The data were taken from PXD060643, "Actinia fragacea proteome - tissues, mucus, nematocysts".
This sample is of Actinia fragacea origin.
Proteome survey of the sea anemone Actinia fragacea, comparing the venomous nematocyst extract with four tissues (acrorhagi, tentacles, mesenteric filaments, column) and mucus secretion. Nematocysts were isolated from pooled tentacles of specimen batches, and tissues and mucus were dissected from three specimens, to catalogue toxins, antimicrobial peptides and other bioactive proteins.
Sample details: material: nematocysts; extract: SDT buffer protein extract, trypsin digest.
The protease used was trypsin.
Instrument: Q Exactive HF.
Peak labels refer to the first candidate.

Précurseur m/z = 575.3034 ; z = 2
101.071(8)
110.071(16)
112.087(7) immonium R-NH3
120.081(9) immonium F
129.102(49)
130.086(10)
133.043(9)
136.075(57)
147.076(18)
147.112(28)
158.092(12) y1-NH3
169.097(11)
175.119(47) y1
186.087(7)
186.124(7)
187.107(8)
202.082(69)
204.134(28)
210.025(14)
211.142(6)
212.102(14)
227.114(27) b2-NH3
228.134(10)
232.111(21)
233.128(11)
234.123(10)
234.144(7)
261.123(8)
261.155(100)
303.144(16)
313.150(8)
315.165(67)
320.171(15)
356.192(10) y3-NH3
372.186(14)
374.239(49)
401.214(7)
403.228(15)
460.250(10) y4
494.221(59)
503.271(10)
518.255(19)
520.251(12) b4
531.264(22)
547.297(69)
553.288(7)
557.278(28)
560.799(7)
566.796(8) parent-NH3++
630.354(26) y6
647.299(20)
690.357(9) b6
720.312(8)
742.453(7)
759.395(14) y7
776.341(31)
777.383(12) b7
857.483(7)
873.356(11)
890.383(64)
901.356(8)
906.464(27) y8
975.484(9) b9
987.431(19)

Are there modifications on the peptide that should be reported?
None to report.

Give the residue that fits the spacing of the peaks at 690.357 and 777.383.
Peak-to-peak difference 87.026; matches serine (S), residue mass 87.032.

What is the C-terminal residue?
Arginine, written R.

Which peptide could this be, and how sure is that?
SRFEGISPTR (prob. 99%)